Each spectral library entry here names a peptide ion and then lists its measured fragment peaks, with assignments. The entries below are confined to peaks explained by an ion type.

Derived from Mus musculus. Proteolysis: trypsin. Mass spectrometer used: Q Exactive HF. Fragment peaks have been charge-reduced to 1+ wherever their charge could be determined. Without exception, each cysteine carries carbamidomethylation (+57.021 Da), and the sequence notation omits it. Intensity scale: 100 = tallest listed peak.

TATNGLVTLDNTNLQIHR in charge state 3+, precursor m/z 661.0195
145.097; 42 = a2
173.092; 41 = b2
175.119; 30 = y1
187.144; 9 = internal TL-CO
215.139; 17 = internal TL
216.097; 14 = internal TN
242.149; 15 = internal LQ
273.118; 18 = internal TNG
274.138; 7 = b3
285.155; 7 = internal NGL
312.177; 42 = y2
425.262; 11 = y3
553.319; 24 = y4
612.327; 14 = y10++
666.405; 12 = y5
780.448; 15 = y6
995.532; 11 = y8
1110.565; 42 = y9
1223.648; 19 = y10
1324.694; 100 = y11
1423.764; 33 = y12
Match confidence: very high, 99%

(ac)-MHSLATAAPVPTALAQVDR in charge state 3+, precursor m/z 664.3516
169.133; 8 = internal PV-CO
171.113; 5 = internal PT-CO
175.119; 9 = y1
181.097; 3 = internal PT-H2O
197.128; 3 = internal PV
199.108; 4 = internal PT
270.145; 3 = internal PTA
311.117; 4 = b2
398.149; 8 = b3
493.222; 5 = b4-H2O
511.233; 7 = b4
517.273; 5 = y4
582.270; 15 = b5
588.310; 14 = y5
683.317; 6 = b6
701.393; 9 = y6
736.343; 33 = b7-H2O
754.353; 18 = b7
772.431; 18 = y7
807.380; 3 = b8-H2O
825.391; 48 = b8
873.478; 15 = y8
922.445; 3 = b9
952.521; 7 = y9-H2O
970.531; 100 = y9
1021.509; 4 = b10
1166.651; 8 = y11
Match confidence: very high, 99%